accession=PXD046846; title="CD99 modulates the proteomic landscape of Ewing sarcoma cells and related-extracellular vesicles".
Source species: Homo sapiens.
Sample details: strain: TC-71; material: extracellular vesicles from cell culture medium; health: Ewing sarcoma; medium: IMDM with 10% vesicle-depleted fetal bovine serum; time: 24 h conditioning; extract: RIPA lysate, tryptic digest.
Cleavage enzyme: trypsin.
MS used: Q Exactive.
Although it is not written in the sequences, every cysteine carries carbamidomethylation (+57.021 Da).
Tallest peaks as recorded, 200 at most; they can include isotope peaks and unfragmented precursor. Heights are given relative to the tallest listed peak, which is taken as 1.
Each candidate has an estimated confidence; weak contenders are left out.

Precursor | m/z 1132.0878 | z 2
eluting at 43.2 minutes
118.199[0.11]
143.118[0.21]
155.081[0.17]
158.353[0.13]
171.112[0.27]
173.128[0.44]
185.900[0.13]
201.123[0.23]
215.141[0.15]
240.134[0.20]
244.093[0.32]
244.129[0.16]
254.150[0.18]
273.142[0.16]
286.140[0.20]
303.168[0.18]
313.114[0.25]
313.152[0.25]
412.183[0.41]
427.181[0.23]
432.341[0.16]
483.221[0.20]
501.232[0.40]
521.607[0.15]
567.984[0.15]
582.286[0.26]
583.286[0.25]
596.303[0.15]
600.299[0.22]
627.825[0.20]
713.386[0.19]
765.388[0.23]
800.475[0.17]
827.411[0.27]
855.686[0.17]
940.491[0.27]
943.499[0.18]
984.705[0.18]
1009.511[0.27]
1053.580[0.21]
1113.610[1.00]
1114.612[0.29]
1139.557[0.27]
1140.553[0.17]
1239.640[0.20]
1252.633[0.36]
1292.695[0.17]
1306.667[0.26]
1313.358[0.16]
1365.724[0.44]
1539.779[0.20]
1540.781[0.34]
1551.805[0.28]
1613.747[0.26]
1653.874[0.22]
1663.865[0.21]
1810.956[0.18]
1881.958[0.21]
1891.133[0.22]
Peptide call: AVDQSVLLMRPEAELSAATVY
Match probability: 0.99
Molecular formula: C99H163N25O33S | Calculated mass: 2262.1566 Da | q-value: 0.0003 | Measured neutral mass: 2262.161 Da | Termini: one end was not made by the enzyme
Peaks accounted for:
b10 1113.610
b5 501.232
b14 isotope 1540.781
b10 isotope 1114.612
b9-NH3 940.491
b2 171.112
y12 1306.667
b6-H2O 582.286
internal PEAE 427.181
b6 600.299
a2 143.118
y15 1663.865
b18 1881.958
b3 286.140
b5-H2O 483.221
b14 1539.779
b7 713.386
b17 1810.956
internal AAT 244.129